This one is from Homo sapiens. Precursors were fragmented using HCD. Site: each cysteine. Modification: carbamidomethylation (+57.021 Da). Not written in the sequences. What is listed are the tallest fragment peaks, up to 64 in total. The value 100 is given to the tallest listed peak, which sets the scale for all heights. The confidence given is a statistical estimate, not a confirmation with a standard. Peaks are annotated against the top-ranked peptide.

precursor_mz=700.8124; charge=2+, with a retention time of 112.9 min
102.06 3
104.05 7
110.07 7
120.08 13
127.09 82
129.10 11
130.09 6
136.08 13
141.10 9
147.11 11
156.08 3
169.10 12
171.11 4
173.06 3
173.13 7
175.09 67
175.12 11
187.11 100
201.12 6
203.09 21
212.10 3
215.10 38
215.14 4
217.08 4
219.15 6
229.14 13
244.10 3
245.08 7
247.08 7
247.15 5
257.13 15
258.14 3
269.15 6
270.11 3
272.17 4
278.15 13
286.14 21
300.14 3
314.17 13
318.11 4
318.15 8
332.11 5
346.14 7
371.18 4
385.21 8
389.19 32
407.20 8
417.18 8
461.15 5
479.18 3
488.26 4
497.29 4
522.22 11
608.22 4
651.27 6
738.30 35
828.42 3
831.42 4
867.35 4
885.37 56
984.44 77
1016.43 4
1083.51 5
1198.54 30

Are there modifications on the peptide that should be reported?
Yes, it carries deamidation on N3.

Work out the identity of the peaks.
y_1 147.11
y_2 278.15
y_3 407.20
y_4 522.22
y_5 651.27
y_6 738.30
y_7 885.37
y_8 984.44
y_9 1083.51
y_10 1198.54
b_2 203.09
b_3 318.11
b_4 417.18
y_1-H2O 129.10
y_1-NH3 130.09
y_3-H2O 389.19
y_7-H2O 867.35
a_2 175.09
int(N(+0.98)V-CO) 187.11
int(N(+0.98)V) 215.10
int(SE) 217.08
int(VF-CO) 219.15
int(ED) 245.08
int(MN(+0.98)) 247.08
int(VF) 247.15
int(N(+0.98)VV) 314.17
int(SED) 332.11
int(MN(+0.98)V) 346.14
int(SEDE) 461.15
int(FSED) 479.18
E immonium 102.06
M immonium 104.05
F immonium 120.08

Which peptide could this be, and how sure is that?
AMN(+0.98)VVFSEDEMK
Confidence in the match: firm

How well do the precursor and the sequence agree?
Since the calculated m/z is 700.8073, the error works out to +7.3 ppm.